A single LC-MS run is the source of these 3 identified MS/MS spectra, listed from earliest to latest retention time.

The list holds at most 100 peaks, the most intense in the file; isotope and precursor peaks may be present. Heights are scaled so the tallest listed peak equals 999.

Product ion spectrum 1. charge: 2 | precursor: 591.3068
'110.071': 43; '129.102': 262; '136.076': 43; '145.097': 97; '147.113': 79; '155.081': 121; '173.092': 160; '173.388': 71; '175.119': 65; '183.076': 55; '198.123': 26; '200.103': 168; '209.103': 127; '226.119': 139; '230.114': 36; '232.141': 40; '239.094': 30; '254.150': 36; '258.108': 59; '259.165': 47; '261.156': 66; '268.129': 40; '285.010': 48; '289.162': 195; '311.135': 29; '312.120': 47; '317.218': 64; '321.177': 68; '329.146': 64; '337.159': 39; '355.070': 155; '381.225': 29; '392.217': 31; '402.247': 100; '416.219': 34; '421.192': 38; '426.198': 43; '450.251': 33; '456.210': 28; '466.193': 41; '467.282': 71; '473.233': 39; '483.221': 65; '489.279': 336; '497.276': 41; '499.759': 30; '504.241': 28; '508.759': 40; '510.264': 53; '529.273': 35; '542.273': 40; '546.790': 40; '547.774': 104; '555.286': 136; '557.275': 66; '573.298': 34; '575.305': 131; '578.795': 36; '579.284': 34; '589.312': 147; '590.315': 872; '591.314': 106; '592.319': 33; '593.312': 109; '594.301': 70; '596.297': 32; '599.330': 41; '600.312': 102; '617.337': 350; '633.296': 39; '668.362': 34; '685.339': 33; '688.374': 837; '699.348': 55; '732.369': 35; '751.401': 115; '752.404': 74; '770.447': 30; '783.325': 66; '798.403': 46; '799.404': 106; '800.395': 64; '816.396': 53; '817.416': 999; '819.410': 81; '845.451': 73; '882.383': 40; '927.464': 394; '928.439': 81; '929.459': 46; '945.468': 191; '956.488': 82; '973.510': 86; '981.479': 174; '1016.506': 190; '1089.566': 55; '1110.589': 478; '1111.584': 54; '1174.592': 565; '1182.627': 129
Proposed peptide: AHQLVHEGYK
Confidence in the match: strong
Error: +0.1 ppm | Intensity explained: 9% | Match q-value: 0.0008 | Protein: Serine/threonine-protein phosphatase 6 catalytic subunit (Ppp6c, Q9CQR6) | Organism: Mus musculus | Neutral mass: 1180.599 Da
Peak assignments: 129.102 (y1-H2O+), 209.103 (b2+), 973.510 (y8+), 956.488 (y8-NH3+), 147.113 (y1+), 845.451 (y7+), 798.403 (b7-NH3+), 136.076 (imm. Y), 110.071 (imm. H), 546.790 (y9-H2O++), 337.159 (b3+), 633.296 (y5+), 732.369 (y6+), 668.362 (b6-H2O+), 450.251 (b4+)

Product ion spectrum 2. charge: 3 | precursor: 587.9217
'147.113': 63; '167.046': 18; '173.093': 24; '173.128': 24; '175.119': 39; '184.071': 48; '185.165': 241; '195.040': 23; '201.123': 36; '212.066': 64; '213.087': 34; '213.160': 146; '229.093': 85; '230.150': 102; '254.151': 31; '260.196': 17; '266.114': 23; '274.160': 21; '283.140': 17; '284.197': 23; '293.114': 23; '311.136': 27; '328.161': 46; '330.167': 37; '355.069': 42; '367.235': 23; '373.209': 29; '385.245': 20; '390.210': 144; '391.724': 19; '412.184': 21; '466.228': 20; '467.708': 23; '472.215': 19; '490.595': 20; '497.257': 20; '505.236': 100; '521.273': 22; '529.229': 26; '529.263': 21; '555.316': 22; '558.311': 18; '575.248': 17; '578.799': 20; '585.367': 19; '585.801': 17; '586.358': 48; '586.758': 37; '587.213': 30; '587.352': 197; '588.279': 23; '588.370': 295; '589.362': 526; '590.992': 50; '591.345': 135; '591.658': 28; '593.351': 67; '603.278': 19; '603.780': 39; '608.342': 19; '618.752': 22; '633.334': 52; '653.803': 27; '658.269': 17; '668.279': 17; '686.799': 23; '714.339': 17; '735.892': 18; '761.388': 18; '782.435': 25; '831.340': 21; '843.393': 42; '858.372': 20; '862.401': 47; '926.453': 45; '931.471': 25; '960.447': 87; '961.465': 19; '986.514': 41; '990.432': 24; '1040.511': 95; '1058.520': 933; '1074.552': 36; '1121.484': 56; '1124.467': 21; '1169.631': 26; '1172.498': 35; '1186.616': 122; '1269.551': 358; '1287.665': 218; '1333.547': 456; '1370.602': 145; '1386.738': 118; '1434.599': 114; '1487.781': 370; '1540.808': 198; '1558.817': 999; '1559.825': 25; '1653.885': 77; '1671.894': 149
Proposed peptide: NNVTPDMM[Oxidation]EEM[Oxidation]YKK
Confidence in the match: strong
Error: +0.8 ppm | Intensity explained: 18% | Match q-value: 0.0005 | Protein: Large ribosomal subunit protein uL18 (Rpl5, P47962) | Organism: Mus musculus | Neutral mass: 1760.743 Da
Peak assignments: 1333.547 (y10+), 1269.551 (y10-CH4SO+), 1370.602 (y11-CH4SO+), 1434.599 (y11+), 229.093 (b2+), 212.066 (b2-NH3+), 147.113 (y1+), 328.161 (b3+), 843.393 (y6+), 1172.498 (y9-CH4SO+), 311.136 (b3-NH3+), 990.432 (y7+), 618.752 (y9++), 412.184 (b4-NH3+), 658.269 (y10-H2O++)

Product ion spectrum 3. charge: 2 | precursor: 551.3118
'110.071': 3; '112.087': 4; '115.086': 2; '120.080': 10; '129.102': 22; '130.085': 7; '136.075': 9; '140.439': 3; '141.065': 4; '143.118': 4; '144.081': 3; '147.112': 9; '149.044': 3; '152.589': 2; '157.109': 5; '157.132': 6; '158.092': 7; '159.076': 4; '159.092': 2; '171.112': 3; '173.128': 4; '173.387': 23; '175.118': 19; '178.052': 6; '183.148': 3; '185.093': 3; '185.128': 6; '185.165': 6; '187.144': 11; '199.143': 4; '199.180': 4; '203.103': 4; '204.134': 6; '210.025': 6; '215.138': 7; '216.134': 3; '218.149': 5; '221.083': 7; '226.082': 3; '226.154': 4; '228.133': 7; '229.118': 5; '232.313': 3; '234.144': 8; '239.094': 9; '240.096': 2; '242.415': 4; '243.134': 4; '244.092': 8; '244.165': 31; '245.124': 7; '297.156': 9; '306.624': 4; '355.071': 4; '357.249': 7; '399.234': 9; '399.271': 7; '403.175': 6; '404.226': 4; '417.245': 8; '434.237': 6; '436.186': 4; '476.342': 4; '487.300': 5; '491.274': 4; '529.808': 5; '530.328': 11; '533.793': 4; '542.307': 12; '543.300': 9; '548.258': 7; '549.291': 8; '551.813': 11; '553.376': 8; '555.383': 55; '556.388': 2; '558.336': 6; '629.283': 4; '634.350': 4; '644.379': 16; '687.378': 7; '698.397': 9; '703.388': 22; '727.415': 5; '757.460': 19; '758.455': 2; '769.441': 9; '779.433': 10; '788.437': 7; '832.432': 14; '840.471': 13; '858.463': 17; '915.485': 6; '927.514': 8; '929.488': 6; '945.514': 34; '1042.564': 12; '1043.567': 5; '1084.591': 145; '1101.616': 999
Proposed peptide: RLEWIAASR
Confidence in the match: strong
Error: -0.0 ppm | Intensity explained: 61% | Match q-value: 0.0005 | Neutral mass: 1100.609 Da
Peak assignments: 1101.616 (p+), 945.514 (y8+), 703.388 (y6+), 175.118 (y1+), 832.432 (y7+), 840.471 (b7+), 542.307 (p-H2O++), 769.441 (b6+), 399.234 (b3+), 698.397 (b5+), 158.092 (y1-NH3+), 245.124 (y2-NH3+), 157.109 (y1-H2O+), 112.087 (imm. R-NH3), 404.226 (y4+), 159.092 (imm. W)

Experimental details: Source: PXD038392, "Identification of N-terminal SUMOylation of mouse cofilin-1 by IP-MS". Species of origin: Mus musculus. The study asks where SUMO1 attaches to mouse cofilin-1 (CFL1). Endogenous CFL1 was immunoprecipitated from transfected Neuro-2a cells, digested and analysed by LC-MS/MS to map the SUMO-conjugation site, which is the N-terminal alpha-amino group. Only one run is deposited. Neuro-2a cells transfected (His-SUMO1 E95R or Myc-Naa60), denaturing lysis, anti-CFL1 immunoprecipitation, TFA elution, trypsin digestion; nano C18 60 min gradient on Q Exactive HF, DDA HCD, PEAKS search with QTGG remnant. The sample: strain: Neuro-2a; material: cells; time: 24 h post transfection; medium: DMEM high glucose with 10% FBS; extract: anti-cofilin-1 immunoprecipitate, trypsin digest. The peptides result from digestion with trypsin. Instrument: Q Exactive HF.